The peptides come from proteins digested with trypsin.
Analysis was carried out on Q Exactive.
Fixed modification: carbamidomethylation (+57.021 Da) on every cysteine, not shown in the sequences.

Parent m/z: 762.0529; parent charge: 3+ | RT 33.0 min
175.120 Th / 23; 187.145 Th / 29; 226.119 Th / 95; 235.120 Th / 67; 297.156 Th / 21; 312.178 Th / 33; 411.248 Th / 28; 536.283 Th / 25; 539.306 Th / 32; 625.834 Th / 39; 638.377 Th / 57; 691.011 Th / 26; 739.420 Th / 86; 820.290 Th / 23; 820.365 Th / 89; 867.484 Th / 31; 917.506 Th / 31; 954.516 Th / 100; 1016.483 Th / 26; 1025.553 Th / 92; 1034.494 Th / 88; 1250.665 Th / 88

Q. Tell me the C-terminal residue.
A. Residue: arginine (R).

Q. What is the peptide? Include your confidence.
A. TLPHSPGSAGEPQASQTVQVHR (high)

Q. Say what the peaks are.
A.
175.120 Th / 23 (y(1)); 187.145 Th / 29 (a(2)); 226.119 Th / 95 (int. PQ); 235.120 Th / 67 (int. PH); 297.156 Th / 21 (int. PQA); 312.178 Th / 33 (y(2)); 411.248 Th / 28 (y(3)); 536.283 Th / 25 (b(5)); 539.306 Th / 32 (y(4)); 625.834 Th / 39 (y(11)++); 638.377 Th / 57 (y(5)); 691.011 Th / 26 (none); 739.420 Th / 86 (y(6)); 820.290 Th / 23 (none); 820.365 Th / 89 (none); 867.484 Th / 31 (y(7)); 917.506 Th / 31 (none); 954.516 Th / 100 (y(8)); 1016.483 Th / 26 (b(11)-H2O); 1025.553 Th / 92 (y(9)); 1034.494 Th / 88 (b(11)); 1250.665 Th / 88 (y(11))

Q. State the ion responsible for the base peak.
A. m/z 954.516 corresponds to y(8), i.e. the last 8 residues (SQTVQVHR), charge 1+.

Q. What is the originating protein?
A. Myomesin-3 (Myom3, A2ABU4), residues 2 to 23.